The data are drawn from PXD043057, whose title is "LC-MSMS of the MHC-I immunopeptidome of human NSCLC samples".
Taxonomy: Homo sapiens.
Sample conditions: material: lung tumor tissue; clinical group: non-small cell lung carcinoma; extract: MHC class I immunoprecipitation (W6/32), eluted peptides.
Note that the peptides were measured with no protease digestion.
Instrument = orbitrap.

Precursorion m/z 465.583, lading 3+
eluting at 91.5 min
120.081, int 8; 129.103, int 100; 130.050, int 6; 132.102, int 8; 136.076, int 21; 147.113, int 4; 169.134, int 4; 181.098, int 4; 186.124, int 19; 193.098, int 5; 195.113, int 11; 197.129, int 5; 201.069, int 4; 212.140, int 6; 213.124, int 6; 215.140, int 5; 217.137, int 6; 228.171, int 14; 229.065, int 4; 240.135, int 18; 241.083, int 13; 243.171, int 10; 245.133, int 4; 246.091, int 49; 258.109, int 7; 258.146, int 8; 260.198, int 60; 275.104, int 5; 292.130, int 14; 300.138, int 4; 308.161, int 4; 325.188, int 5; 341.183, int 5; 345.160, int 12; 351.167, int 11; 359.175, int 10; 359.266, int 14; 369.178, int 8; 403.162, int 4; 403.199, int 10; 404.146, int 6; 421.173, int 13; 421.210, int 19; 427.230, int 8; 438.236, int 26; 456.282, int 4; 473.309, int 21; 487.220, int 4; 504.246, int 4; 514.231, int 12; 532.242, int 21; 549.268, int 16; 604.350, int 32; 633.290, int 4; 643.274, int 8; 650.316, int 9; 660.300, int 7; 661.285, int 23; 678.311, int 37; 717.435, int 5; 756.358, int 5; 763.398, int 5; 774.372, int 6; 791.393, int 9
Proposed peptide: KEYQELMNVKL - 0.99
Modifications: none
Elemental formula: C62H103N15O19S
Calculated mass: 1393.7275 Da
Labelled peaks: 132.102 -> y1; 260.198 -> y2; 359.266 -> y3; 473.309 -> y4; 604.350 -> y5; 717.435 -> y6; 258.146 -> b2; 421.210 -> b3; 549.268 -> b4; 678.311 -> b5; 791.393 -> b6; 243.171 -> y2-17; 456.282 -> y4-17; 240.135 -> b2-18; 403.199 -> b3-18; 532.242 -> b4-17; 660.300 -> b5-18; 661.285 -> b5-17; 774.372 -> b6-17; 650.316 -> a5; 763.398 -> a6; 217.137 -> LM-28 internal; 228.171 -> VK internal; 245.133 -> LM internal; 246.091 -> MN internal; 258.109 -> QE internal; 292.130 -> YQ internal; 345.160 -> MNV internal; 359.175 -> LMN internal; 403.162 -> EYQ-18 internal; 421.173 -> EYQ internal; 136.076 -> imm. Y